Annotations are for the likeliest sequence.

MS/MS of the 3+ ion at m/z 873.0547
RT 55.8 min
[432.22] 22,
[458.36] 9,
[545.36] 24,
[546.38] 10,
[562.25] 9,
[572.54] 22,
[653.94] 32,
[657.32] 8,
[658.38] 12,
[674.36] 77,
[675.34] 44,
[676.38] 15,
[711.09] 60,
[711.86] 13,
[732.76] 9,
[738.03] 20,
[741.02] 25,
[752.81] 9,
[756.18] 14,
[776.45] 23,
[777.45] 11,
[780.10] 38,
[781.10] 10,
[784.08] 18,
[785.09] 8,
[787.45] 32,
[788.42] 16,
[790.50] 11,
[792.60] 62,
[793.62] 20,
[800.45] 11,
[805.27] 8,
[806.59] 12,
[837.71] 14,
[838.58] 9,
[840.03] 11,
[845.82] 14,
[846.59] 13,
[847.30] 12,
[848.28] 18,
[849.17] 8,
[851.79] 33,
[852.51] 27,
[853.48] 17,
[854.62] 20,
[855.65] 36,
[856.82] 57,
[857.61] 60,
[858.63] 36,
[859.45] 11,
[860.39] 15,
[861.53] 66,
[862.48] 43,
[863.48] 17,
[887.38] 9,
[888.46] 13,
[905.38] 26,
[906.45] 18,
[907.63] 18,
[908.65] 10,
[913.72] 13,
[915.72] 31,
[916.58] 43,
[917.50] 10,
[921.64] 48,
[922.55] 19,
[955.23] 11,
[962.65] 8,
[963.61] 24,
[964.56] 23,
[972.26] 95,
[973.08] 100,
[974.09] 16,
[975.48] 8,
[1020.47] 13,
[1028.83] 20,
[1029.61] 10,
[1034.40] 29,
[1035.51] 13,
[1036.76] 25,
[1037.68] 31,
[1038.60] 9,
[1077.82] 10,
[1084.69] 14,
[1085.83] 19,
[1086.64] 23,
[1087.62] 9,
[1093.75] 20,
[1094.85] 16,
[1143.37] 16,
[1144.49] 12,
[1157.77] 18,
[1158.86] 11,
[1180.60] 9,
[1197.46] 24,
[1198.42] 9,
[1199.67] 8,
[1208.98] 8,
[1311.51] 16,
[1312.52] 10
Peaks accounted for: 432.22: y3; 545.36: y4; 546.38: y4 iso1; 562.25: b5; 653.94: y10²⁺; 657.32: b6-H2O or y5-NH3; 674.36: y5; 711.09: y11²⁺; 738.03: b12²⁺; 787.45: y6; 788.42: y6 iso1; 792.60: y12²⁺; 851.79: b14²⁺; 856.82: y13²⁺; 887.38: b8-H2O; 905.38: b8; 906.45: b8 iso1; 915.72: b15²⁺ or y7; 921.64: y14²⁺; 972.26: y15²⁺ or b16²⁺; 1034.40: b9; 1035.51: b9 iso1; 1093.75: b18²⁺; 1157.77: b19²⁺; 1197.46: b10; 1198.42: b10 iso1; 1311.51: b11; 1312.52: b11 iso1
Proposed peptide: SNNMDLTEEYNYNNQIELQER
How sure: 0.99
Error: +0.9 ppm | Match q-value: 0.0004 | Residues the ladder does not order: S1-D5, L6-T7, E20-R21

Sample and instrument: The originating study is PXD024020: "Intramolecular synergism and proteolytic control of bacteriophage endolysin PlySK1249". The study's record names Streptococcus agalactiae FSL S3-026 and Streptococcus dysgalactiae subsp. equisimilis SK1249. Protease for the digest: trypsin. Fragment masses are of low resolution, good to about 0.5 m/z.